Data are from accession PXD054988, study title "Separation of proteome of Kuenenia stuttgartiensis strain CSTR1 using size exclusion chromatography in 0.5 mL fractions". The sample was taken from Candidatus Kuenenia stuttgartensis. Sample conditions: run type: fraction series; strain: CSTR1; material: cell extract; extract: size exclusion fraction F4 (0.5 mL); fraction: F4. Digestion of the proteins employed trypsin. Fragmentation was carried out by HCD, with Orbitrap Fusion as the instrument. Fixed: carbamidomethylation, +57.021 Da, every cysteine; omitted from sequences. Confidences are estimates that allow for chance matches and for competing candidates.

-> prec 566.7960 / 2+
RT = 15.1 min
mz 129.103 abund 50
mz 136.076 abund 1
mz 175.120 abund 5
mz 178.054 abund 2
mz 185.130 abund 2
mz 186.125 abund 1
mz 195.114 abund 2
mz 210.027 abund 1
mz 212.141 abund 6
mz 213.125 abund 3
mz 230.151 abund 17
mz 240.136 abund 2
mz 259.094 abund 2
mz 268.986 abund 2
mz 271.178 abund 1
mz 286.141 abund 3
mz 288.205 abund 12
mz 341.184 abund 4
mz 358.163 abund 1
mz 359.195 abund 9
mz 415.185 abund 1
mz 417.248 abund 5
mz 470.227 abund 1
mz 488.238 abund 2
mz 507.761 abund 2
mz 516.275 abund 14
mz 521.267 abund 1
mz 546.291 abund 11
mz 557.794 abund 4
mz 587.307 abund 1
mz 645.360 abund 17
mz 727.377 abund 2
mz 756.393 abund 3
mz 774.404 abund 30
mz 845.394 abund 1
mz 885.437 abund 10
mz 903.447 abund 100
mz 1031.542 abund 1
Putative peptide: TKEEVEELR (0.99)
Mods: none | Calculated mass: 1131.5772 Da | Intensity explained: 79% | From protein: Small ribosomal subunit protein uS5 (rpsE, Q1Q159) | Observed mass: 1131.577 Da | Order not fixed by the main ion series: none
Identified fragments: 175.120 [y1] | 288.205 [y2] | 417.248 [y3] | 546.291 [y4] | 645.360 [y5] | 774.404 [y6] | 903.447 [y7] | 1031.542 [y8] | 516.275 [y8^2+] | 230.151 [b2] | 359.195 [b3] | 488.238 [b4] | 587.307 [b5] | 845.394 [b7] | 271.178 [y2-NH3] | 756.393 [y6-H2O] | 885.437 [y7-H2O] | 507.761 [y8-NH3^2+] | 212.141 [b2-H2O] | 213.125 [b2-NH3] | 341.184 [b3-H2O] | 470.227 [b4-H2O] | 557.794 [precursor-H2O^2+] | 259.094 [int EE] | 358.163 [int EEV]